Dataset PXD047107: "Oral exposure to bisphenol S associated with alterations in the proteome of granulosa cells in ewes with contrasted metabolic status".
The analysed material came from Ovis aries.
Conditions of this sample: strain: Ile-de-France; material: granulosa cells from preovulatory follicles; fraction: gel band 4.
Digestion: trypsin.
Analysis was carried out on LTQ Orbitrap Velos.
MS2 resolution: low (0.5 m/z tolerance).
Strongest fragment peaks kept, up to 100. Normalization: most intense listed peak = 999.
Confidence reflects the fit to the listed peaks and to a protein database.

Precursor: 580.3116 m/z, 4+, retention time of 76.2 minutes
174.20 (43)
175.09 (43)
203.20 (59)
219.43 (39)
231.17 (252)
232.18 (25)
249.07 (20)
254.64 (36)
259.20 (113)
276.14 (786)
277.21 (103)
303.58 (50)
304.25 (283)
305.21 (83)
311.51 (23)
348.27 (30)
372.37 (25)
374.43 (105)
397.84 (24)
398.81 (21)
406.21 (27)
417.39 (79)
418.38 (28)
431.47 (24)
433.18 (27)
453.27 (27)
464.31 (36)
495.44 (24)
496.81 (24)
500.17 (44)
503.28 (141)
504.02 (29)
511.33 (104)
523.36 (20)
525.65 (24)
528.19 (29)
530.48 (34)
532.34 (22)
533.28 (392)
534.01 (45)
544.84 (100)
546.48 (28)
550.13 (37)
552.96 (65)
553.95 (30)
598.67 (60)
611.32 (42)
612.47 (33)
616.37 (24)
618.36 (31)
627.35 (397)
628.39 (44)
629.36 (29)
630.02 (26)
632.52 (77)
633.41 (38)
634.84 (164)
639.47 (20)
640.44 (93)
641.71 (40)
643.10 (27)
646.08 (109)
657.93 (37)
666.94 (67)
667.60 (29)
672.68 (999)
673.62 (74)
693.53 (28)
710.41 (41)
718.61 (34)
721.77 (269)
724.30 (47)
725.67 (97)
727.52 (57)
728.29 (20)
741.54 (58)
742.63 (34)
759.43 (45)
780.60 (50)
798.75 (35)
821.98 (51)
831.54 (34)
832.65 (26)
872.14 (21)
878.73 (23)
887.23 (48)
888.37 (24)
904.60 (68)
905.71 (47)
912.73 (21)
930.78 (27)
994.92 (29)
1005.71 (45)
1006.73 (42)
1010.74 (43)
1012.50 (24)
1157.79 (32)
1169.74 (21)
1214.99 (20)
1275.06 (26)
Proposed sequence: [+57.0215]-VFLENVIRDAVTYTEHAKR (likely, 75%)
Precursor neutral mass: 2317.217 Da
Fragment assignments: 276.14 [a2] | 304.25 [b2] | 374.43 [y3] | 417.39 [b3] | 418.38 [b3 iso1] | 503.28 [y8²⁺] | 511.33 [y4] | 546.48 [b4] | 552.96 [y9²⁺] | 634.84 [y16³⁺] | 640.44 [y5] | 646.08 [y11²⁺] | 672.68 [y17³⁺ or b17³⁺] | 721.77 [y18³⁺] | 741.54 [y6] | 742.63 [y6 iso1] | 759.43 [b6]